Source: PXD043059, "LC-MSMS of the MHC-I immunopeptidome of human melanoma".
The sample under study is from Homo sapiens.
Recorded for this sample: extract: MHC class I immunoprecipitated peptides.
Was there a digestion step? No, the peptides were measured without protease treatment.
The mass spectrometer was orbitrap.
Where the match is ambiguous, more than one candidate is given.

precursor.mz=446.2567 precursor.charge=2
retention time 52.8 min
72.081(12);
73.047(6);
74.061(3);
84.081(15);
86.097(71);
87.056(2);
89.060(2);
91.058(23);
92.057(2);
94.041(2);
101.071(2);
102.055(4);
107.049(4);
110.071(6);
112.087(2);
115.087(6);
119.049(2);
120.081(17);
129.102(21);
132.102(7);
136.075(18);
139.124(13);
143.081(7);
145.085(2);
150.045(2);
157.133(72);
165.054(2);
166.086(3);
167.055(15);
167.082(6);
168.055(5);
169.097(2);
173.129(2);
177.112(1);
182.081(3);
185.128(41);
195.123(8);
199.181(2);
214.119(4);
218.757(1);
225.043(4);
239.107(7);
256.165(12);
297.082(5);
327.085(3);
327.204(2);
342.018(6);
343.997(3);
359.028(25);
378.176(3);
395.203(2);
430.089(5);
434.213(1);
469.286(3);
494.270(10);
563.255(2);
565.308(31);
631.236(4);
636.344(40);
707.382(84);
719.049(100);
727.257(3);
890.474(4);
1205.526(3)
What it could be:
1) ALAAAVRGY 0.99
PTMs: none
Chemical formula: C40H66N12O11
Calculated mass: 890.4974 Da
Explained intensity: 54%
Backbone bonds with an ion: 6 of 8
Protein's organism: Homo sapiens
Residues the ladder does not order: A1-L2, R7-G8
Ion assignments: 182.081 -> y1, 395.203 -> y3, 494.270 -> y4, 565.308 -> y5, 636.344 -> y6, 707.382 -> y7, 185.128 -> b2, 256.165 -> b3, 327.204 -> b4, 378.176 -> y3-NH3, 157.133 -> a2, 115.087 -> AA-CO internal, 143.081 -> AA internal, 214.119 -> AAA internal, 72.081 -> imm. V, 86.097 -> imm. L/I, 112.087 -> imm. R-NH3, 136.075 -> imm. Y